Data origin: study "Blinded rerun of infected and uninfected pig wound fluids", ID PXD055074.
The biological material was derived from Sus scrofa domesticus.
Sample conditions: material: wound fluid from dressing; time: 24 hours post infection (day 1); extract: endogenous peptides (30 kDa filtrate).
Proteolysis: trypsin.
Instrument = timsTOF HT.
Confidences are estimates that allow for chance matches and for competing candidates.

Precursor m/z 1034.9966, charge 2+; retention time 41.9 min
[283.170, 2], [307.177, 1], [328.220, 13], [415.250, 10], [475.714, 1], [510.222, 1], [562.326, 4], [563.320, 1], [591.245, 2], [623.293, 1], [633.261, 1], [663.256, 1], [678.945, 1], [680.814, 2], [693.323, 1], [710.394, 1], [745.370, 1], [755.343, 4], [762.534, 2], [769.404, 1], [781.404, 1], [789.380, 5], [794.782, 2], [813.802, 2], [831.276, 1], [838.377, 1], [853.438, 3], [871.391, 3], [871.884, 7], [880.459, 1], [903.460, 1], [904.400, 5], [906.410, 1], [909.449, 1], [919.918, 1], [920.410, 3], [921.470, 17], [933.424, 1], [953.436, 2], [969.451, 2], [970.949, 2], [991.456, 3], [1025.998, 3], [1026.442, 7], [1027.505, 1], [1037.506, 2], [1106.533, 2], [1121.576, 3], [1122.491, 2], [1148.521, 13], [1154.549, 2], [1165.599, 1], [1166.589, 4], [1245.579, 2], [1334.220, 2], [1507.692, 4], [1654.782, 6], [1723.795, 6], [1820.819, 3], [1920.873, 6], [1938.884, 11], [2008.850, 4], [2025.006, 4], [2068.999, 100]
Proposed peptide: DETSLSRDPFPDFFSPVL [99%]
Mods: none
Theoretical neutral mass: 2067.9789 Da
Precursor error: -0.1 ppm
Cleavages seen: 11 of 17
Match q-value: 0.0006
Peptide ends: one end was not made by the enzyme
Stretches of unproven order: D1-S6, P9-F10
Explained peaks:
[283.170, 2] (?), [307.177, 1] (?), [328.220, 13] (y3), [415.250, 10] (y4), [475.714, 1] (?), [510.222, 1] (?), [562.326, 4] (y5), [563.320, 1] (?), [591.245, 2] (?), [623.293, 1] (b11++), [633.261, 1] (b6), [663.256, 1] (?), [678.945, 1] (?), [680.814, 2] (b12++), [693.323, 1] (?), [710.394, 1] (?), [745.370, 1] (?), [755.343, 4] (?), [762.534, 2] (?), [769.404, 1] (?), [781.404, 1] (?), [789.380, 5] (b7), [794.782, 2] (?), [813.802, 2] (?), [831.276, 1] (?), [838.377, 1] (?), [853.438, 3] (y15-H2O++), [871.391, 3] (b15++), [871.884, 7] (?), [880.459, 1] (?), [903.460, 1] (y8-H2O), [904.400, 5] (b8), [906.410, 1] (?), [909.449, 1] (?), [919.918, 1] (b16++), [920.410, 3] (?), [921.470, 17] (y8), [933.424, 1] (?), [953.436, 2] (?), [969.451, 2] (b17++), [970.949, 2] (?), [991.456, 3] (?), [1025.998, 3] (precursor-H2O++), [1026.442, 7] (?), [1027.505, 1] (?), [1037.506, 2] (?), [1106.533, 2] (?), [1121.576, 3] (?), [1122.491, 2] (?), [1148.521, 13] (b10), [1154.549, 2] (?), [1165.599, 1] (y10), [1166.589, 4] (?), [1245.579, 2] (b11), [1334.220, 2] (?), [1507.692, 4] (b13), [1654.782, 6] (?), [1723.795, 6] (?), [1820.819, 3] (b16-H2O), [1920.873, 6] (b17-NH3), [1938.884, 11] (?), [2008.850, 4] (?), [2025.006, 4] (?), [2068.999, 100] (precursor)